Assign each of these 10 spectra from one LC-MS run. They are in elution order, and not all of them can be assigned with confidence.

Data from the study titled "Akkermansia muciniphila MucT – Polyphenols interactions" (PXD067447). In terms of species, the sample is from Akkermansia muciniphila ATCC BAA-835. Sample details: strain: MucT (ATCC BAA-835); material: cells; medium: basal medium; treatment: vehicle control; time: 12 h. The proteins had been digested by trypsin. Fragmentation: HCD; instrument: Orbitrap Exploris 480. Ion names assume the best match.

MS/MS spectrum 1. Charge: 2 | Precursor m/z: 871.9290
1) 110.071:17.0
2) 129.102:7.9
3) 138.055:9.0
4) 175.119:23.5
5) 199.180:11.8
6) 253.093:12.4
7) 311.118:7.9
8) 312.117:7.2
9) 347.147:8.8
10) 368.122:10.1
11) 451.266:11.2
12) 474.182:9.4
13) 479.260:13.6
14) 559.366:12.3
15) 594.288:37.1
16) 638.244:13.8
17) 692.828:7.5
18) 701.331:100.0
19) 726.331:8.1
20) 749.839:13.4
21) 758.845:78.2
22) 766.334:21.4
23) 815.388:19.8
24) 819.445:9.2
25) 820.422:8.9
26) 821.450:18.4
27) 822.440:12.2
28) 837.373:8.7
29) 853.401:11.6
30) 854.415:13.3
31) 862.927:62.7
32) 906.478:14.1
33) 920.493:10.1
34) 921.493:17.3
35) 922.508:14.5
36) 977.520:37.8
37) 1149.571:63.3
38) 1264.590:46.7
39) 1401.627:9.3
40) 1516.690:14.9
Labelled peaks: 175.119 is y1, 559.366 is y4, 819.445 is y6, 906.478 is y7, 977.520 is y8, 1149.571 is y10, 1264.590 is y11, 701.331 is y12^2+, 1516.690 is y13, 758.845 is y13^2+, 815.388 is y14^2+, 479.260 is b4, 594.288 is b5, 766.334 is b7, 837.373 is b8, 692.828 is y12-NH3^2+, 749.839 is y13-H2O^2+, 199.180 is a2, 451.266 is a4, 862.927 is parent-H2O^2+, 253.093 is int DH, 368.122 is int DHD, 110.071 is H immonium
Top candidate: IIDHDGDASMEQKKR (confident)
Backbone bonds with an ion: 10 of 14; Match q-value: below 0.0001; Protein match: Sulfate adenylyltransferase subunit 2 (cysD, B2URN8); Position in protein: 285-299; Organism: Akkermansia muciniphila; Observed mass: 1741.843 Da; Stretches of unproven order: G6-D7, M10-E11, Q12-K14

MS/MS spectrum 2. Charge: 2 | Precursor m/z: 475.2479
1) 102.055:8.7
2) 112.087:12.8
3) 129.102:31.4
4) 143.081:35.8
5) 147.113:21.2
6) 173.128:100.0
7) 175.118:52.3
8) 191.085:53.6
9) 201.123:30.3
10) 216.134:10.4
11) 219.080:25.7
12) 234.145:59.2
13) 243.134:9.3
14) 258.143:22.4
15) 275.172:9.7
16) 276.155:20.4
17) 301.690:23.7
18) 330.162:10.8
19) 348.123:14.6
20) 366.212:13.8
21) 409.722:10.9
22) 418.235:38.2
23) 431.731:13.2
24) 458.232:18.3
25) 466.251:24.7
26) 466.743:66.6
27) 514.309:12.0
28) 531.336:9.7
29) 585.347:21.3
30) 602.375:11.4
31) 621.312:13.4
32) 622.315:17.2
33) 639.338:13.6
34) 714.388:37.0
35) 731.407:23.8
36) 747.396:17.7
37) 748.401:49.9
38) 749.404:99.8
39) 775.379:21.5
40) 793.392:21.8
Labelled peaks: 175.118 is y1, 531.336 is y4, 602.375 is y5, 301.690 is y5^2+, 731.407 is y6, 366.212 is y6^2+, 431.731 is y7^2+, 219.080 is b2, 348.123 is b3, 775.379 is b7, 514.309 is y4-NH3, 585.347 is y5-NH3, 714.388 is y6-NH3, 191.085 is a2, 102.055 is E immonium, 112.087 is R-NH3 immonium
Top candidate: SMEATVRR (confident)
Backbone bonds with an ion: 5 of 7; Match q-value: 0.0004; Protein match: Tetratricopeptide TPR_2 repeat protein (Amuc_1943, B2UNP0); Position in protein: 604-611; Organism: Akkermansia muciniphila; Observed mass: 948.481 Da; Stretches of unproven order: T5-R7

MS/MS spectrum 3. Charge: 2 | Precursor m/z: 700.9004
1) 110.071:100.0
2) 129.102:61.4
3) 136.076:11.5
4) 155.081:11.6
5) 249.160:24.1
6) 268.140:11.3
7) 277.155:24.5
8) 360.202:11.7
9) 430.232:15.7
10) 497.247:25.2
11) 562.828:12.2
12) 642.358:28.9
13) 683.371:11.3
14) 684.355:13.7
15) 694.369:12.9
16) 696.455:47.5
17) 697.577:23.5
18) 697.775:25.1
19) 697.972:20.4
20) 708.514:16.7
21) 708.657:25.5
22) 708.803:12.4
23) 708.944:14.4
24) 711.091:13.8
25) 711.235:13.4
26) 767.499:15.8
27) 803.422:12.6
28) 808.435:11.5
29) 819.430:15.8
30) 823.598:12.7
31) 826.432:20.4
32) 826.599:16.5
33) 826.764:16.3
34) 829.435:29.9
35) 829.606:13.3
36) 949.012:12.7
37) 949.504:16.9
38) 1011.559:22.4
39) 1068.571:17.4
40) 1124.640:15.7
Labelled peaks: 696.455 is y6, 767.499 is y7, 1011.559 is y9, 1124.640 is y10, 562.828 is y10^2+, 277.155 is b2, 129.102 is y1-H2O, 249.160 is a2, 136.076 is Y immonium
Top candidate: YLIDEAPPAKRK (probable)
Backbone bonds with an ion: 4 of 11; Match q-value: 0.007; Protein match: Uncharacterized protein (Amuc_0126, B2ULS6); Position in protein: 515-526; Organism: Akkermansia muciniphila; Observed mass: 1399.786 Da; Stretches of unproven order: Y1-L2, D4-E5, P7-K12

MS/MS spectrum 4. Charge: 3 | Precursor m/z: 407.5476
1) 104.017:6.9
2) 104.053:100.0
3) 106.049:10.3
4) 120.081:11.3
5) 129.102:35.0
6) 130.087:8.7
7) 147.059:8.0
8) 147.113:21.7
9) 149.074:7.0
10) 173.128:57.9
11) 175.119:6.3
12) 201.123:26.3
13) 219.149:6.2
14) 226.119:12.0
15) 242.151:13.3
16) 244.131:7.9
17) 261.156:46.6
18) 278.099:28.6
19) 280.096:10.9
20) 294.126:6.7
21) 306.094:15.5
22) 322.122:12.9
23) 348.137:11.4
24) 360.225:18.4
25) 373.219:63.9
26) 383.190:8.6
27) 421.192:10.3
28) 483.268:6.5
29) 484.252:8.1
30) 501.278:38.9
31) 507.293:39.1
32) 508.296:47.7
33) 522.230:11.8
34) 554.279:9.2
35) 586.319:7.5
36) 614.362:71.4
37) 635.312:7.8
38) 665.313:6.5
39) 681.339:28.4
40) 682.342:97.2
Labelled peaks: 147.113 is y1, 586.319 is y6, 554.279 is y10^2+, 201.123 is b2, 635.312 is b5, 129.102 is y1-H2O, 130.087 is y1-NH3, 173.128 is a2
Top candidate: LSRYDPGDLGK (probable)
Backbone bonds with an ion: 4 of 10; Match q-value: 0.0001; Protein match: Polyphosphate kinase-2-related domain-containing protein (Amuc_0478, B2UNU6); Position in protein: 29-39; Organism: Akkermansia muciniphila; Observed mass: 1219.621 Da; Stretches of unproven order: R3-D5, P6-G10

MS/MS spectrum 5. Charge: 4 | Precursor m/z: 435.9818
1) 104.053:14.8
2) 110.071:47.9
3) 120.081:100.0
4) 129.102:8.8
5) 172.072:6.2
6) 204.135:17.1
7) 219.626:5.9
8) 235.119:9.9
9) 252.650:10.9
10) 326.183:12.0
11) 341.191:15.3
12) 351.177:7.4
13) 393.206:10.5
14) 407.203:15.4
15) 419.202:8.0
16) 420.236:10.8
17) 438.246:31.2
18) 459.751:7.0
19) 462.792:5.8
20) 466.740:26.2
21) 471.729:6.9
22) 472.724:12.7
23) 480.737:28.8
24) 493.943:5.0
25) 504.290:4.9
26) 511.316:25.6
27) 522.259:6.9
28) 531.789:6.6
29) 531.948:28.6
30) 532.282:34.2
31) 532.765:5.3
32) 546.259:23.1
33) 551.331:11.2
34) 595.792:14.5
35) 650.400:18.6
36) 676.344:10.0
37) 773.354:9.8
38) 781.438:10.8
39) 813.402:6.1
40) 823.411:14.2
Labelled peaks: 204.135 is y2, 341.191 is y3, 438.246 is y4, 219.626 is y4^2+, 551.331 is y5, 650.400 is y6, 781.438 is y7, 459.751 is y8^2+, 531.948 is y14^3+, 419.202 is b3, 532.282 is b4, 823.411 is b7, 480.737 is b8^2+, 546.259 is b9^2+, 595.792 is b10^2+, 129.102 is y1-H2O, 420.236 is y4-H2O, 471.729 is b8-H2O^2+, 504.290 is a4, 235.119 is int PH, 104.053 is M immonium, 110.071 is H immonium, 120.081 is F immonium
Top candidate: FDRIFGSHMVLPHGK (confident)
Backbone bonds with an ion: 10 of 14; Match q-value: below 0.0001; Protein match: Sialate O-acetylesterase domain-containing protein (Amuc_0454, B2UNI0); Position in protein: 25-39; Organism: Akkermansia muciniphila; Observed mass: 1739.898 Da; Stretches of unproven order: D2-R3, F5-S7, G14-K15

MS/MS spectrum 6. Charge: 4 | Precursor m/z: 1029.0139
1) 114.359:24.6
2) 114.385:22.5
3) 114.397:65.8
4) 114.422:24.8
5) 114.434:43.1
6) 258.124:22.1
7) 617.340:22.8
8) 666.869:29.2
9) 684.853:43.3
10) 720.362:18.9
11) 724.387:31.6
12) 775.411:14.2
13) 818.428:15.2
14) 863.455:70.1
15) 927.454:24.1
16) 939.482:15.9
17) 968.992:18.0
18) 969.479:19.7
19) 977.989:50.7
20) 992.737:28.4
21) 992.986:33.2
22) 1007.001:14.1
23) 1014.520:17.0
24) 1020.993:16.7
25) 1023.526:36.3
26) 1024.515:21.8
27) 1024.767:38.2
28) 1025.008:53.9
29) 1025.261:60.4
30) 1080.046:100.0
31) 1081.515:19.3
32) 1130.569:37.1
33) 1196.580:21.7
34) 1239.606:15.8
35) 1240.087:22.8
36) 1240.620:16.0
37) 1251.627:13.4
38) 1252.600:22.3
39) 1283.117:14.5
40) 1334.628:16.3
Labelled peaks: 1080.046 is y18^2+, 720.362 is y18^3+, 1130.569 is y19^2+, 1239.606 is y21^2+, 1283.117 is y22^2+, 1251.627 is y33^3+, 258.124 is b2, 617.340 is b11^2+, 666.869 is b12^2+, 724.387 is b13^2+, 818.428 is b15^2+, 927.454 is b17^2+, 977.989 is b18^2+, 968.992 is b18-H2O^2+, 969.479 is b18-NH3^2+, 1024.515 is parent-H2O^4+, 1024.767 is parent-NH3^4+, 1025.008 is parent-NH3^4+ isotope, 1025.261 is parent-NH3^4+ 2nd isotope
Top candidate: AWCPALRHLGKVDTSSMTPPANFHDDYANRPEFLKK (probable)
Backbone bonds with an ion: 9 of 35; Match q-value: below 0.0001; Protein match: Sulfatase (Amuc_1074, B2UR15); Position in protein: 208-243; Organism: Akkermansia muciniphila; Observed mass: 4112.026 Da; Stretches of unproven order: A1-W2, P4-K11, S16-M17, P19-K36

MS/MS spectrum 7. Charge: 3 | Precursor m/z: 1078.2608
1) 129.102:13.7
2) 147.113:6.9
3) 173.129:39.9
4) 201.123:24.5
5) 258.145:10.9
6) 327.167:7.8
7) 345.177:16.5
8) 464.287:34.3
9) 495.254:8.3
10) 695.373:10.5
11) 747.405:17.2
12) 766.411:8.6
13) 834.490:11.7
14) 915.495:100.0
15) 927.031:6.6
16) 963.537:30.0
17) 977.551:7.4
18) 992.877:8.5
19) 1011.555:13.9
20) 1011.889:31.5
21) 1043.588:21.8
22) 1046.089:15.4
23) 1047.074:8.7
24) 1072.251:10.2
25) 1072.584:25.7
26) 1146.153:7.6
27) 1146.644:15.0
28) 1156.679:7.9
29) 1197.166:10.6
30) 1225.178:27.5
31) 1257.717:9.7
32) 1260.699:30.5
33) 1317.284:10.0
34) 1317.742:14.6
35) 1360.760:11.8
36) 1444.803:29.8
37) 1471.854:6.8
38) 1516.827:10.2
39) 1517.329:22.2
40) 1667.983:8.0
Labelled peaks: 147.113 is y1, 464.287 is y4, 747.405 is y7, 915.495 is y9, 1043.588 is y10, 1156.679 is y11, 1257.717 is y12, 1471.854 is y14, 1667.983 is y16, 834.490 is y16^2+, 927.031 is y18^2+, 977.551 is y19^2+, 1046.089 is y20^2+, 1146.153 is y22^2+, 1225.178 is y24^2+, 1260.699 is y25^2+, 1360.760 is y27^2+, 1444.803 is y29^2+, 1516.827 is y31^2+, 1011.555 is y31^3+, 201.123 is b2, 258.145 is b3, 345.177 is b4, 129.102 is y1-H2O, 327.167 is b4-H2O, 495.254 is b6-H2O, 695.373 is b8-H2O, 766.411 is b9-H2O, 173.129 is a2, 1072.251 is parent-H2O^3+, 1072.584 is parent-NH3^3+, 1011.889 is y31^3+ isotope, 1517.329 is y31^2+ isotope
Top candidate: TVGSPASLAGTSLHTGQPVTLTLKPAPADFGIK (confident)
Backbone bonds with an ion: 19 of 32; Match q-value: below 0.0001; Protein match: Multifunctional fusion protein (lpxC, B2UNL5); Position in protein: 8-40; Organism: Akkermansia muciniphila; Observed mass: 3231.761 Da; Stretches of unproven order: T1-V2, P5-A6, S7-L8, G10-T11, S12-L13, G16-Q17, P18-V19, T20-L21, P25-A26, P27-D29, F30-I32

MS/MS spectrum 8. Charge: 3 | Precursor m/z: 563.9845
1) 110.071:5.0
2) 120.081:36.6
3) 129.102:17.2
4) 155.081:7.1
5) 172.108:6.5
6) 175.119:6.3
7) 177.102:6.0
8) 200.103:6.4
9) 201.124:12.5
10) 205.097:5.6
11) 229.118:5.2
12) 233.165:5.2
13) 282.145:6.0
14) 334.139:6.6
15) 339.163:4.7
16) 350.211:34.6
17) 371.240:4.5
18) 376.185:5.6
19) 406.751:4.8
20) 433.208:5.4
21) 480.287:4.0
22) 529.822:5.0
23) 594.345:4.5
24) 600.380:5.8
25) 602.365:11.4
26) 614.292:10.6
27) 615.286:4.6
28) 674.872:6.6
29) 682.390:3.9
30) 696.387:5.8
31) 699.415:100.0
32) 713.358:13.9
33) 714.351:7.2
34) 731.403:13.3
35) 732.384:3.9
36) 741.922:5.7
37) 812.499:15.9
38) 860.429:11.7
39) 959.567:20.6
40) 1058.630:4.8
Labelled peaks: 175.119 is y1, 602.365 is y5, 699.415 is y6, 350.211 is y6^2+, 812.499 is y7, 406.751 is y7^2+, 959.567 is y8, 480.287 is y8^2+, 1058.630 is y9, 529.822 is y9^2+, 594.345 is y10^2+, 696.387 is y12^2+, 200.103 is b2, 682.390 is y6-NH3, 282.145 is b3-NH3, 339.163 is b4-NH3, 614.292 is b6-H2O, 713.358 is b7-H2O, 714.351 is b7-NH3, 860.429 is b8-H2O, 172.108 is a2, 155.081 is int PG, 177.102 is int GF-CO, 201.124 is int EV-CO, 205.097 is int GF, 229.118 is int EV, 334.139 is int GFE, 376.185 is int FEV, 433.208 is int VGFE, 120.081 is F immonium
Top candidate: QAVGFEVFLPGEKIR (confident)
Backbone bonds with an ion: 9 of 14; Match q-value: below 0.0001; Protein match: Alpha-1,3-galactosidase B (glaB, B2UNU8); Position in protein: 545-559; Organism: Akkermansia muciniphila; Observed mass: 1688.932 Da; Stretches of unproven order: Q1-A2, G4-F5, G11-I14

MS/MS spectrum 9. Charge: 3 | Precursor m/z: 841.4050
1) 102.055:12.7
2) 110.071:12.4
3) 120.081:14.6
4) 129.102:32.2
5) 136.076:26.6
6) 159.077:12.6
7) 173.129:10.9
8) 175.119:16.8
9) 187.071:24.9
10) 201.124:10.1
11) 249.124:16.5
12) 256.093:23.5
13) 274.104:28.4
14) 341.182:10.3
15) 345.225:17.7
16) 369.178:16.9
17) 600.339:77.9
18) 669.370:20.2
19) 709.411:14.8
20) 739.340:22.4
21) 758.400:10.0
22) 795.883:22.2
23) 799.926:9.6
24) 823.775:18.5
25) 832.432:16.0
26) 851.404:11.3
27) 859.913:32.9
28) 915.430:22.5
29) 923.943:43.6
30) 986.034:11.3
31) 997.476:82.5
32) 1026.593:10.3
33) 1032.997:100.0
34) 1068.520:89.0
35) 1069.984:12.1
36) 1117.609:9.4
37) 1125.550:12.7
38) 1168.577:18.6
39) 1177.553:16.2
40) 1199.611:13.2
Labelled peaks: 175.119 is y1, 345.225 is y3, 739.340 is y12^2+, 795.883 is y13^2+, 859.913 is y14^2+, 923.943 is y15^2+, 997.476 is y16^2+, 1032.997 is y17^2+, 1068.520 is y18^2+, 1168.577 is y20^2+, 187.071 is b2, 274.104 is b3, 851.404 is y14-NH3^2+, 256.093 is b3-H2O, 369.178 is b4-H2O, 915.430 is b9-NH3, 159.077 is a2, 173.129 is int SL-CO, 201.124 is int SL, 102.055 is E immonium, 120.081 is F immonium, 136.076 is Y immonium
Top candidate: GESLAAFQQIYDAEYGYRDVAR (confident)
Backbone bonds with an ion: 11 of 21; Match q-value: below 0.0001; Protein match: Tetratricopeptide repeat protein (Amuc_1443, B2UKZ2); Position in protein: 431-452; Organism: Akkermansia muciniphila; Observed mass: 2521.193 Da; Stretches of unproven order: G1-E2, Y11-D19, V20-A21
Probably co-isolated: RSPQSLYSEEIATMEGGHEELYNQNDAEGFIHLNGLR (5+), giving 669.370 is b6, 709.411 is y6, 832.432 is b7, 1026.593 is y9, 1177.553 is b10

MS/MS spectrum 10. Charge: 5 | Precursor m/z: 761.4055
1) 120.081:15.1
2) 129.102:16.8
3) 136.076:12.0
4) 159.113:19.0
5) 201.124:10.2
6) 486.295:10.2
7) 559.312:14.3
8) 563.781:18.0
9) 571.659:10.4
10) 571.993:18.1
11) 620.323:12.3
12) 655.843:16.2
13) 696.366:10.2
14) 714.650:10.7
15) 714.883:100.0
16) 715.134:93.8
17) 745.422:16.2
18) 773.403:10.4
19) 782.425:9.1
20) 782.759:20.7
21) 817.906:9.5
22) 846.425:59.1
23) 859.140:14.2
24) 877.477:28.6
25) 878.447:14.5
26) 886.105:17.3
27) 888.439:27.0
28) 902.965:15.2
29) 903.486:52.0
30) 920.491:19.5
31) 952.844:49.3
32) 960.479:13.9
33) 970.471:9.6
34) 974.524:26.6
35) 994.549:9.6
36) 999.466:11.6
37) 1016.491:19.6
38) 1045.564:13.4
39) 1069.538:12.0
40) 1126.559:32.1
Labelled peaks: 486.295 is y4, 773.403 is y7, 888.439 is y8, 1016.491 is y9, 859.140 is b24^3+, 129.102 is y1-H2O, 999.466 is y9-NH3, 136.076 is Y immonium
Top candidate: M(+15.99)NKVLIPTKLSDVAANTLKTAGYEVIQDADTPLEK (possible)
Observed mass: 3801.991 Da